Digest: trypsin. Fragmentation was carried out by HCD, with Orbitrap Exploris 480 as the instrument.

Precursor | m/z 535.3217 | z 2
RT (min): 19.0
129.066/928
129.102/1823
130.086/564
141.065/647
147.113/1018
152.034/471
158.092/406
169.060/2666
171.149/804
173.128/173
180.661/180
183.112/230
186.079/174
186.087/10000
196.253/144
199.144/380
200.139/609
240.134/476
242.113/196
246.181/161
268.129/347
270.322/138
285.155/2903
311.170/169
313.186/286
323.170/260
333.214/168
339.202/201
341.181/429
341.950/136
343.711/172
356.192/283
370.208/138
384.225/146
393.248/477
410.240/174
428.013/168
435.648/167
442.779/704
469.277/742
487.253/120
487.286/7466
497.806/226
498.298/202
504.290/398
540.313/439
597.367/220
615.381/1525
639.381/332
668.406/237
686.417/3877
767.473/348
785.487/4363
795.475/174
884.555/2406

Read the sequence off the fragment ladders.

From precursor m/z 535.3217 and charge 2+, the neutral mass comes to 1068.629 Da.

y series from the C-terminal end, starting value H2O + H+ (19.018):
y1 147.113: +128.095 = K
y2 246.181: +99.068 = V
y3 333.214: +87.033 = S
y5 487.286: +154.072 = tentatively G + P, order unknown
y6 615.381: +128.095 = K
y7 686.417: +71.036 = A
y8 785.487: +99.070 = V
y9 884.555: +99.068 = V
Difference between MH+ and the last y ion: 185.08 = tentatively A + N, or G + Q, order unknown

b series read N-terminus first; origin at a proton (1.007):
b2 186.087: +185.080 = tentatively A + N, or G + Q, order unknown
b3 285.155: +99.068 = V
b4 384.225: +99.070 = V

These steps get as far as (185.080 Da)VVAK(154.072 Da)SVK, leaving the gaps open.

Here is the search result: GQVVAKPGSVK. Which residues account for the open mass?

Gap 185.080 -> GQ (185.080)
Gap 154.072 -> PG (154.074)
Total: 1068.629 Da calculated, 1068.629 Da from the precursor.

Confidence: secure
Labelled peaks:
  186.09 b2
  487.29 y5
  785.49 y8
  686.42 y7
  285.16 b3
  169.06 b2-NH3
  884.56 y9
  129.10 y1-H2O
  615.38 y6
  147.11 y1
  171.15 internal VV-CO
  469.28 y5-H2O
  442.78 y9 2+
  200.14 internal AK
  130.09 y1-NH3
  393.25 y8 2+
  341.18 internal PGSV
  158.09 a2
  199.14 internal VV
  767.47 y8-H2O
  268.13 b3-NH3
  668.41 y7-H2O
  497.81 y10-H2O 2+
  597.37 y6-H2O
  498.30 y10-NH3 2+
  242.11 internal PGS
  343.71 y7 2+
  333.21 y3
  246.18 y2
  384.23 b4
  370.21 internal KPGS